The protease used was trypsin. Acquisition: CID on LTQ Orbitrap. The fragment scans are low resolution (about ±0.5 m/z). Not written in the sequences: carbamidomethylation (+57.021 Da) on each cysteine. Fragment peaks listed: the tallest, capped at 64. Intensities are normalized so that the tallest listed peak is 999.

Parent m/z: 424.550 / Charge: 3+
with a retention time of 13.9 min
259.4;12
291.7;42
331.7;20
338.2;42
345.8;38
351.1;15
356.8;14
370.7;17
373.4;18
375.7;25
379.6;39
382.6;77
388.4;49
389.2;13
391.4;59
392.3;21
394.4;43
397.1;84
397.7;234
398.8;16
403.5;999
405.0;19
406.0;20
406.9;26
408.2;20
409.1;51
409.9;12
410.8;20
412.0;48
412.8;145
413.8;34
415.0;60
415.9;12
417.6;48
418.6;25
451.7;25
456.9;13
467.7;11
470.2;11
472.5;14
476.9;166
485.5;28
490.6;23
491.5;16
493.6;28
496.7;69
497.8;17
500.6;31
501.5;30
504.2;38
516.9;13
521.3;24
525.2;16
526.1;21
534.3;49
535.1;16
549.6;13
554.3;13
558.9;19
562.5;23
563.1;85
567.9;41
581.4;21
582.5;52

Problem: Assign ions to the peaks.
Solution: y2 338.2 | y9(2+) 563.1

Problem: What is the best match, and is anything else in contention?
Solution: M[Oxidation]GSKRNPFYR
ID confidence: 98%

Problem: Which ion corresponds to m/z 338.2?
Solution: The peak at m/z 338.2 belongs to y2, i.e. the last 2 residues (YR), charge 1+.

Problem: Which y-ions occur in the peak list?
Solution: y2 and y9.

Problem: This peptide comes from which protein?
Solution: Small ribosomal subunit protein bS16 (rpsP, A0A2T5IAE5), residues 10 to 19.